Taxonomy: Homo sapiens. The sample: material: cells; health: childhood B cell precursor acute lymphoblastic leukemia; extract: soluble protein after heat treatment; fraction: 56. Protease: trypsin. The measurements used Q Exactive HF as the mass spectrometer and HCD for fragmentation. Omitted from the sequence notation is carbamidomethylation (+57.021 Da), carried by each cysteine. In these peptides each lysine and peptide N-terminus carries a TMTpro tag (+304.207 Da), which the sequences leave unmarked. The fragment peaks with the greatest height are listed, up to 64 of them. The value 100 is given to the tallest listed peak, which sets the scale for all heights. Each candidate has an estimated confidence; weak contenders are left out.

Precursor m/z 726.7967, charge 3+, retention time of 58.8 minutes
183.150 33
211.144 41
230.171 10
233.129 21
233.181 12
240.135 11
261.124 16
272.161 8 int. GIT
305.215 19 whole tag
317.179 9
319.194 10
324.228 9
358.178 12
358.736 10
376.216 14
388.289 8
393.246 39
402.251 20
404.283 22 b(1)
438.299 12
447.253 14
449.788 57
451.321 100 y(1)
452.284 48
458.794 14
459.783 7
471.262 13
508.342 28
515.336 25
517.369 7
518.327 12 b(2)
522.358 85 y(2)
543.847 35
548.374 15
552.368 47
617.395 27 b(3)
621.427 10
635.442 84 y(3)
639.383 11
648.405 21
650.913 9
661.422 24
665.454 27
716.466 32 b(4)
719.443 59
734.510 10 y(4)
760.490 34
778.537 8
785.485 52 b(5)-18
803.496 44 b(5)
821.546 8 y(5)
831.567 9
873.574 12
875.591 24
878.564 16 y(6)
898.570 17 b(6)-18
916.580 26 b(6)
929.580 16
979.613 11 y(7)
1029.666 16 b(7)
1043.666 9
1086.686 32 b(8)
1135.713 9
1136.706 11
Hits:
#1 VNVVSILGITGSVLAK (confidence 99%)
Mods: only the fixed ones; Calculated monoisotopic mass: 2177.3644 Da; Precursor error: +1.8 ppm; Backbone bonds with an ion: 15 of 15; Protein: HEAT repeat-containing protein 3 (HEATR3, Q7Z4Q2); Position in protein: 557-572; Protein's organism: Homo sapiens; Precursor neutral mass: 2177.368 Da; Order not fixed by the main ion series: none